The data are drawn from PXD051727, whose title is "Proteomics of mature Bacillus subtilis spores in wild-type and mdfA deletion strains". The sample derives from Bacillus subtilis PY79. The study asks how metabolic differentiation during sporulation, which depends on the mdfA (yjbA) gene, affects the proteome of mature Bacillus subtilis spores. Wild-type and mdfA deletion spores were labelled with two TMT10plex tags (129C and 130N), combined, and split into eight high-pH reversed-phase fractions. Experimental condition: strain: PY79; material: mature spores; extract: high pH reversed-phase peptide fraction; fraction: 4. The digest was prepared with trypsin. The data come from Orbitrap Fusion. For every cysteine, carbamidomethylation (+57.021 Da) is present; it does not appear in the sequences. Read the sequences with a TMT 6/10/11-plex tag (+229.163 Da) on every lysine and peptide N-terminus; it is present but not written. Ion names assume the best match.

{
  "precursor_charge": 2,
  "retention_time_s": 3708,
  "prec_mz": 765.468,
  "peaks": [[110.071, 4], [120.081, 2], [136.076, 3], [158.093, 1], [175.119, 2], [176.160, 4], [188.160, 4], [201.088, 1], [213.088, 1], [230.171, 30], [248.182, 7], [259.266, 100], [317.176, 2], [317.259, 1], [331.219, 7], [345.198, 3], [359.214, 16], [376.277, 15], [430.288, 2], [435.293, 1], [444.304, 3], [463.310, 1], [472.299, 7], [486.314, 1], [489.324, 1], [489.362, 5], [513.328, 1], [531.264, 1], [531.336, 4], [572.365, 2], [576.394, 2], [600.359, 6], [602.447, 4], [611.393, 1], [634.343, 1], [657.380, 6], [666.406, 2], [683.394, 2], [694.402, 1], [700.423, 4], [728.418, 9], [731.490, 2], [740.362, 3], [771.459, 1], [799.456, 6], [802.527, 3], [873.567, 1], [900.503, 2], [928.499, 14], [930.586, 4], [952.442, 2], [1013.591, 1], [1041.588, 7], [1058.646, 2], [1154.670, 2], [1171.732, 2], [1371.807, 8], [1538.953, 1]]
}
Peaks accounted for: 376.277 [y1 +K], 489.362 [y2 +I], 602.447 [y3 +L], 731.490 [y4 +E], 802.527 [y5 +A], 873.567 [y6 +A], 930.586 [y7 +G], 1058.646 [y8 +Q], 1171.732 [y9 +L], 359.214 [b1 +E], 472.299 [b2 +L], 600.359 [b3 +Q], 657.380 [b4 +G], 728.418 [b5 +A], 799.456 [b6 +A], 928.499 [b7 +E], 1041.588 [b8 +L], 1154.670 [b9 +I], 331.219 [a1], 444.304 [a2], 572.365 [a3], 700.423 [a5], 771.459 [a6], 900.503 [a7], 1013.591 [a8], 230.171 [whole tag]
Rank 1: ELQGAAELIK
Probability: 0.99
Elemental formula: C63[13C]8H122N14[15N]2O20
Calculated mass: 1528.9230 Da
Protein: 3D-(3,5/4)-trihydroxycyclohexane-1,2-dione hydrolase (iolD, P42415)
Species: Bacillus subtilis
Measured neutral mass: 1528.921 Da